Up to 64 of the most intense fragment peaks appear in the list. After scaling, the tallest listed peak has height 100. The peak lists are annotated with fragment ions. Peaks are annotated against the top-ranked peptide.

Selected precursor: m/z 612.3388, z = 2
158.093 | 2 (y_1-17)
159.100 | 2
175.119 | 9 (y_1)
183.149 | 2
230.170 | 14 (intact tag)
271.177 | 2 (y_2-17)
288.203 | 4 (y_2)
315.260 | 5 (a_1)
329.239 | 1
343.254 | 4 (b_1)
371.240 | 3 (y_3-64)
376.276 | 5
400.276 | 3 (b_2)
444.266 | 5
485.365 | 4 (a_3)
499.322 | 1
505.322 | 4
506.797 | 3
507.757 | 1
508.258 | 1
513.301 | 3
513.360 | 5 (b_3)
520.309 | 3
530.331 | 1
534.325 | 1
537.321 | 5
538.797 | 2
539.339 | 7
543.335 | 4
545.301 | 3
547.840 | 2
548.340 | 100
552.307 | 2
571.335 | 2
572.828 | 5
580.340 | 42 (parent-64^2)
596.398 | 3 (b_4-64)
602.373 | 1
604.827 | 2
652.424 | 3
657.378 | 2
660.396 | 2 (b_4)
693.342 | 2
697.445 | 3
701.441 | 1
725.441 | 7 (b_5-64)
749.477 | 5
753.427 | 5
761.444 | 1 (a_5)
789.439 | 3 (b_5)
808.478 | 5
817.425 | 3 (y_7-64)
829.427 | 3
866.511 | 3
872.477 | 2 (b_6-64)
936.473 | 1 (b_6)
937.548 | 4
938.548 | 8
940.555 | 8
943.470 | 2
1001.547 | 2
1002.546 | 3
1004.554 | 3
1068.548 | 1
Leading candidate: [TMT6plex]-LGLM[Oxidation]EM[Oxidation]IR
Probability: 0.90
Molecular formula: C49[13C]4H95N12[15N]O15S2
Calculated mass: 1222.6617 Da
Precursor mass error: +1.1 ppm
Bond coverage: 7 of 7
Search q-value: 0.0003

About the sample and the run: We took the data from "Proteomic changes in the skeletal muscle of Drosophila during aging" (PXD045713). organism=Drosophila melanogaster. Sample conditions: run type: fraction series; strain: w1118; material: thorax (skeletal muscle), male; mixed conditions: age 1 week and 8 weeks; fraction: 14. The sample was digested using trypsin. Acquisition details: instrument Orbitrap Fusion, fragmentation HCD.